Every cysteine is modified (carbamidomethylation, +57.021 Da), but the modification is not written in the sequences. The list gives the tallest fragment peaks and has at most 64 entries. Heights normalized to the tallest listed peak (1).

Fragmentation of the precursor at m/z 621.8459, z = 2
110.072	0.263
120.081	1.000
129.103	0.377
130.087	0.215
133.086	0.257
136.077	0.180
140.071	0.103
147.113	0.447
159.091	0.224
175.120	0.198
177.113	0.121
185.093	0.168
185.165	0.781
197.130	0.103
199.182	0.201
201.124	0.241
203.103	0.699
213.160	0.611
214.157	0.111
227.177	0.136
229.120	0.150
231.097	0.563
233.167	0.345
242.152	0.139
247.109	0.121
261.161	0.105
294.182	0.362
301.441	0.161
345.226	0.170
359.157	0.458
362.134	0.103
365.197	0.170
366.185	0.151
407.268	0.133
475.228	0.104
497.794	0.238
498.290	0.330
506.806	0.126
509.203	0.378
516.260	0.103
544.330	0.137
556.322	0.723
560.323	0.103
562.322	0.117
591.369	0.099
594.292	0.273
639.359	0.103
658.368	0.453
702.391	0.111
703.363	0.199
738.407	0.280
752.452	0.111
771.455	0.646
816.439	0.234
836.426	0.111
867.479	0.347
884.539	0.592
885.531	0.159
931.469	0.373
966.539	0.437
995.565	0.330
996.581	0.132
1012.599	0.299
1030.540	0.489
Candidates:
- TEQLLNHLFK (secure)
Molecular formula: C57H91N15O16
Explained intensity: 50%
Backbone bonds with an ion: 8 of 9
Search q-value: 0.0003
From protein: Exportin-2 (cse1l, Q7SZC2)
Taxon: Danio rerio
Order taken from the database: T1-E2
What each peak is: 120.081 is Imm-F, 203.103 is a_2+, 771.455 is y_6+, 884.539 is y_7+, 231.097 is b_2+, 359.157 is b_3+, 658.368 is y_5+, 147.113 is y_1+, 129.103 is y_1-H2O+, 294.182 is y_2+, 233.167 is LF-CO internal, 995.565 is y_8-NH3+, 498.290 is y_8-NH3++, 1012.599 is y_8+, 110.072 is Imm-H, 130.087 is y_1-NH3+, 199.182 is LL-CO internal, 365.197 is LNH internal, 242.152 is QL internal, 544.330 is y_4+, 227.177 is LL internal, 407.268 is y_3+, 506.806 is y_8++, 562.322 is y_9-H2O++, 214.157 is QL-CO internal, 836.426 is b_7+, 261.161 is LF internal

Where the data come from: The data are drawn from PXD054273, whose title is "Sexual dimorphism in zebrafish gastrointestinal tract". Sample source (organism): Danio rerio. Conditions of this sample: material: gastrointestinal tract. Peptides were produced with trypsin as the protease. Instrument: Q Exactive HF (fragmentation by HCD).